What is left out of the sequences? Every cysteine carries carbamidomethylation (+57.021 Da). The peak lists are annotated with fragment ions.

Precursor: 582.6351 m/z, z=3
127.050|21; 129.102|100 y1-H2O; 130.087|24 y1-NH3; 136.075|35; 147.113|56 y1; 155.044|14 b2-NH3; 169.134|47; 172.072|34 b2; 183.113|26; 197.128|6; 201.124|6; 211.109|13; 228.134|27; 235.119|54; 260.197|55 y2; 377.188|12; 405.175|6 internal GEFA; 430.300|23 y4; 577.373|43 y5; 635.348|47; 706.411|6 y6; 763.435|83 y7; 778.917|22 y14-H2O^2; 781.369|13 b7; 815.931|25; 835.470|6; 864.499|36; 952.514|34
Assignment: GNEVHMLTTGEFAVLK, probability 0.99
Theoretical neutral mass: 1744.8818 Da
Share of listed intensity explained: 55%
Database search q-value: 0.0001
Protein match: DNA-binding dual transcriptional regulator OmpR (ompR, Q88R87)
Residues: 161-176
Protein's organism: Pseudomonas putida
Residues the ladder does not order: G1-N2, E3-L7, A13-V14

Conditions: Organism: Pseudomonas putida KT2440. Conditions of this sample: strain: PaW85 (KT2440 isogenic); material: whole cells; genotype: truA deletion; medium: M9 glucose + casamino acids; time: mid-log phase. The enzyme used for digestion was trypsin. The instrument was LTQ Orbitrap XL.